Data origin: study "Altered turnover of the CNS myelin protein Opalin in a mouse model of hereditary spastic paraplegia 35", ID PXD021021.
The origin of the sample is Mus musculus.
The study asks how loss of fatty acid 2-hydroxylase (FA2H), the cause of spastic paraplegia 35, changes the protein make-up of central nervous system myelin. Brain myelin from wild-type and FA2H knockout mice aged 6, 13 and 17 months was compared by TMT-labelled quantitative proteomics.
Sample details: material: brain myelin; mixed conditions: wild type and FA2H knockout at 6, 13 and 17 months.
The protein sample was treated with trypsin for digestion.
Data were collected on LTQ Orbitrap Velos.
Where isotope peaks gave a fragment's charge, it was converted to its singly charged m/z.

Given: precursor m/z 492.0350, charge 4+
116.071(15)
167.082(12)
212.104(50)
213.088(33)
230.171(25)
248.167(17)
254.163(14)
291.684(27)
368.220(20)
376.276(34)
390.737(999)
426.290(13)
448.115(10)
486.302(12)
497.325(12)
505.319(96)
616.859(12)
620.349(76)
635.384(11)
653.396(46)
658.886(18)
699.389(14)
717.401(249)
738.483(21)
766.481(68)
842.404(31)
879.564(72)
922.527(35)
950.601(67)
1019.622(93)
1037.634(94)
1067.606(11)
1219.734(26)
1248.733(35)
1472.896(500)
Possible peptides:
1. K(tmt)HSAILASPNPDEK(tmt) - leaning, 75%
2. (tmt)-KHSAILASPNPDEK(tmt) - doubtful, 20%
Source protein: Syntaxin-1A (Stx1a, O35526) | Precursor neutral mass: 1964.111 Da
Annotated peaks, taking the likeliest candidate:
tag ion 230.17
b2++ 248.17
b3++ 291.68
y1 376.28
y2 505.32
y3 620.35
b4-H2O 635.38
b4 653.40
y4-H2O 699.39
y4 717.40
a5 738.48
b5 766.48
b6 879.56
b7 950.60
b8-H2O 1019.62
b8 1037.63
b10 1248.73